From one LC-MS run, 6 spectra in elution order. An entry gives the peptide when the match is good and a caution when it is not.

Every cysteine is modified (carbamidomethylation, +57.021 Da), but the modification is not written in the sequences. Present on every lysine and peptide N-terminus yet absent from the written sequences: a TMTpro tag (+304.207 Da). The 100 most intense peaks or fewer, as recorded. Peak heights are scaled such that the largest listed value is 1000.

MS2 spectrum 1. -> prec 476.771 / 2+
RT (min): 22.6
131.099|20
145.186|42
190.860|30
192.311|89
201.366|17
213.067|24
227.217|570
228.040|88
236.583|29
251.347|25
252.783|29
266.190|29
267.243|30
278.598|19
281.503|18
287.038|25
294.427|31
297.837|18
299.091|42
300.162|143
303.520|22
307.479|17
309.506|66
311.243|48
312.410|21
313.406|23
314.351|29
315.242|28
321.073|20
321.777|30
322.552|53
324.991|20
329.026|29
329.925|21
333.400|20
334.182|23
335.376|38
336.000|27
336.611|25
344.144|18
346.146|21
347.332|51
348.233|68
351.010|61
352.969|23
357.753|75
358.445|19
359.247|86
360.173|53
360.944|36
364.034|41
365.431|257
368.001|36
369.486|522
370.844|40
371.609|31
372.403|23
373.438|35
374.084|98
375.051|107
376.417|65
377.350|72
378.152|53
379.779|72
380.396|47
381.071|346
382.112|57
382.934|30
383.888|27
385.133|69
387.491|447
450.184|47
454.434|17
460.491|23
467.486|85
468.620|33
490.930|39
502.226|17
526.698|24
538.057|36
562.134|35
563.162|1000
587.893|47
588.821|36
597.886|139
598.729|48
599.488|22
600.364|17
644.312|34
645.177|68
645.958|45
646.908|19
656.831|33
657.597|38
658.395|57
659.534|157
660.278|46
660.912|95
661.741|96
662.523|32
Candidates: not identified

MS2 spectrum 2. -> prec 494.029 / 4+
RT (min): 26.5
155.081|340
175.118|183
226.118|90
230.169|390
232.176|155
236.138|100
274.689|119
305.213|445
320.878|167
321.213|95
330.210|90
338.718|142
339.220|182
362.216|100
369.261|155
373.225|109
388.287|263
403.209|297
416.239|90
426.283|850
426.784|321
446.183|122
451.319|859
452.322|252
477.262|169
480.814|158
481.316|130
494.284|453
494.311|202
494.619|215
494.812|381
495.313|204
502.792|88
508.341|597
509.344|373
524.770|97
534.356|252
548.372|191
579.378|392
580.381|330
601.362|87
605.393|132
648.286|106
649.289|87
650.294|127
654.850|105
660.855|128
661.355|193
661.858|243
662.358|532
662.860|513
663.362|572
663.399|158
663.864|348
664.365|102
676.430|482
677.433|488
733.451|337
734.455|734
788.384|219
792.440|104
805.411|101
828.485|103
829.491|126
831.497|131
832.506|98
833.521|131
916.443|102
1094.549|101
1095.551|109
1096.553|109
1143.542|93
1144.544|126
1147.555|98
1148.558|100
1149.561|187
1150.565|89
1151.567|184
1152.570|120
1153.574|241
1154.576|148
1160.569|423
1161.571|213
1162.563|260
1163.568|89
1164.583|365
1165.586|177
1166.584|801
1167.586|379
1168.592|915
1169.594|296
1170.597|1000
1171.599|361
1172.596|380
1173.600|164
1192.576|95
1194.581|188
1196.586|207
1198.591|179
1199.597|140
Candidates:
#1 KNHEEEM(+15.99)K - unlikely
Marked peaks: tag ion 305.213 | b3(3+) 330.210 | b1(2+) 369.261 | b4(3+) 373.225 | b5(3+) 416.239 | b2(2+) 426.283 | b2(2+) iso1 426.784 | y1 451.319 | y1 iso1 452.322 | y2-CH4SO 534.356 | y3-CH4SO 663.399 | y4-CH4SO 792.440

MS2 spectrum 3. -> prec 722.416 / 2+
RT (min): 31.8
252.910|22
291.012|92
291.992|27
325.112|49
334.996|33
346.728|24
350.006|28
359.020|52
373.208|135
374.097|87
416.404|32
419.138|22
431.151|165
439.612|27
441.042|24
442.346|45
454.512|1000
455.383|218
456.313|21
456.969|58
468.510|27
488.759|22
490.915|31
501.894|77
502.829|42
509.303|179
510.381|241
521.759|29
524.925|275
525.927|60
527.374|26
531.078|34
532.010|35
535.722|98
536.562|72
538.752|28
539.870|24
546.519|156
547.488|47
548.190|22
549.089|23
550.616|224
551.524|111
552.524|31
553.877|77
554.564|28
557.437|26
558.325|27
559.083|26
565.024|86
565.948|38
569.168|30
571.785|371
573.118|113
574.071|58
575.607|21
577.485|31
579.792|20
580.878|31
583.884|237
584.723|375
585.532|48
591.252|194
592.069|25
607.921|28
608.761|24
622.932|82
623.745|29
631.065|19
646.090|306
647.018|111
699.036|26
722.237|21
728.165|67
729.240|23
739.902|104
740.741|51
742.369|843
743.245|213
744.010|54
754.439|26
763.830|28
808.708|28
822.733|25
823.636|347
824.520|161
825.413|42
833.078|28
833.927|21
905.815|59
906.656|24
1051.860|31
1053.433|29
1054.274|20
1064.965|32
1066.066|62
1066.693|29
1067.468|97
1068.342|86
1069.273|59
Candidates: no confident match

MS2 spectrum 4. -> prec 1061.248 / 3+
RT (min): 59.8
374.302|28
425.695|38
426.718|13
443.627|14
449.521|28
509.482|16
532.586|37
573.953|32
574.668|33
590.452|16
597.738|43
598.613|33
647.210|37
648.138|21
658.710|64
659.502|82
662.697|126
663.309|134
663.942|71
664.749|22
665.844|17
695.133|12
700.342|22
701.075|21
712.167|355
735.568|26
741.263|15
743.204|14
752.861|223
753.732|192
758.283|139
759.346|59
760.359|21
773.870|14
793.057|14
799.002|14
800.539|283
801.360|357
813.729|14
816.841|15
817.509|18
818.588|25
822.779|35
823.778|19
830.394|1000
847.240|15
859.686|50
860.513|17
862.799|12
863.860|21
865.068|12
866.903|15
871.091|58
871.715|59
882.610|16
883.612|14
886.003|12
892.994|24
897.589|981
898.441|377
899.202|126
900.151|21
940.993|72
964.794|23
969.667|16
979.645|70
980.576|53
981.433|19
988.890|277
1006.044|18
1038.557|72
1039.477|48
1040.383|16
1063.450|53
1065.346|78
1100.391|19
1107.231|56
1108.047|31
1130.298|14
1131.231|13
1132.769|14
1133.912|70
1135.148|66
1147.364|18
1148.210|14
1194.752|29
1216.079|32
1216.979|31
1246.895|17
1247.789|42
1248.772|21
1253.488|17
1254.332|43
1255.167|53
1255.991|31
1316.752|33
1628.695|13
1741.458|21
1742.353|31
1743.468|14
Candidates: unidentified

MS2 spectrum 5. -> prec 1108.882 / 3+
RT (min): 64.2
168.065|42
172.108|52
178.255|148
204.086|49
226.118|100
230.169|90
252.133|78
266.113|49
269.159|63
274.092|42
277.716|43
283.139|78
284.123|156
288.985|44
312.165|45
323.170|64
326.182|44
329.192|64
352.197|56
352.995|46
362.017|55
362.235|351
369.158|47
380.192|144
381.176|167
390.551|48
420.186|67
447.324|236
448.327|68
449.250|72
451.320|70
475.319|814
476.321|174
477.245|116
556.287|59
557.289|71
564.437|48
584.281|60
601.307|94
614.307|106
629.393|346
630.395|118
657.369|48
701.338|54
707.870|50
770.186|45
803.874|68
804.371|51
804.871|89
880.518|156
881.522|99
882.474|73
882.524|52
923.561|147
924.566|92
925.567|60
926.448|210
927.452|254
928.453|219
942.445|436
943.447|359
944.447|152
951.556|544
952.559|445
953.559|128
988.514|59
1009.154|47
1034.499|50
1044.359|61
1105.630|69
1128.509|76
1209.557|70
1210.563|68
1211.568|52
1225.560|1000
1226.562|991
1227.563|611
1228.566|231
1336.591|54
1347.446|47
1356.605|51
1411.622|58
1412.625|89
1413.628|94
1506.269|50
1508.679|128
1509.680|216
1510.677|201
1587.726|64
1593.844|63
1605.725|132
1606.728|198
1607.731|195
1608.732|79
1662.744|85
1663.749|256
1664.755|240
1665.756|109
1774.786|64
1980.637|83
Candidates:
#1 GLPGPPGAPGPQGFQGPPGEPGEP(+15.99)GASGPMGPR - confident
Marked peaks: internal PQ 226.118 | internal PGP 252.133 | internal PGE-H2O 266.113 | internal GPQ 283.139 | internal PGE 284.123 | y3-NH3 312.165 | internal PPGA 323.170 | y3 329.192 | b1 362.235 | internal PGPQ 380.192 | internal PPGE 381.176 | a2 447.324 | a2 iso1 448.327 | b2 475.319 | b2 iso1 476.321 | internal PGPPGA 477.245 | y5 557.289 | internal PGPQGF 584.281 | y6 614.307 | b4 629.393 | b4 iso1 630.395 | y7 701.338 | b7 880.518 | b7 iso1 881.522 | b7 iso2 882.524 | a8 923.561 | a8 iso1 924.566 | a8 iso2 925.567 | y10 942.445 | y10 iso1 943.447 | y10 iso2 944.447 | b8 951.556 | b8 iso1 952.559 | b8 iso2 953.559 | b10 1105.630 | y12 1128.509 | y13 1225.560 | y13 iso1 1226.562 | y13 iso2 1227.563 | y13 iso3 1228.566 | y14-H2O 1336.591 | y15 1411.622 | y15 iso1 1412.625 | y15 iso2 1413.628 | y16 1508.679 | y16 iso1 1509.680 | y16 iso2 1510.677 | y17-H2O 1587.726 | y17 1605.725 | y17 iso1 1606.728 | y17 iso2 1607.731 | y17 iso3 1608.732 | y18 1662.744

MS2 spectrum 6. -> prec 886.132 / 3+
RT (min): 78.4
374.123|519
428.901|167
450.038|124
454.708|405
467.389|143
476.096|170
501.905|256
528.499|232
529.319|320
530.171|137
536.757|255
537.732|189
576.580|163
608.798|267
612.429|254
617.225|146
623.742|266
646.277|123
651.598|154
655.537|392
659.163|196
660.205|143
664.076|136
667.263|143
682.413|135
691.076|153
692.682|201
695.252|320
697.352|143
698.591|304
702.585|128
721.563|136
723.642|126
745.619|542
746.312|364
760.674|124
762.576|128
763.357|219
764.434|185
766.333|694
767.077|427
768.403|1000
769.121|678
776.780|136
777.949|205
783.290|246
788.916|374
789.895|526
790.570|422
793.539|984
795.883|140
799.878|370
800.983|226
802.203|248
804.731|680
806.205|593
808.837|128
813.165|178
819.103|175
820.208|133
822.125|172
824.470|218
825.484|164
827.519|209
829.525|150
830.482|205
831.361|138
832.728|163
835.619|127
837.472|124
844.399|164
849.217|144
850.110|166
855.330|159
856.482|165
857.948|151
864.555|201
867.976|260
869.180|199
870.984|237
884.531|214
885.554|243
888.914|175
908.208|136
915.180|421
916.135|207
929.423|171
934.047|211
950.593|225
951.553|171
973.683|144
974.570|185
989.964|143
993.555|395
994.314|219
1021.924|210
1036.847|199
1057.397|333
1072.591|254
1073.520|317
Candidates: no confident match

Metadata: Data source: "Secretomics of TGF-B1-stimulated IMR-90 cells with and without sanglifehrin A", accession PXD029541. The sample analysed here came from Homo sapiens. The proteins underwent trypsin digestion.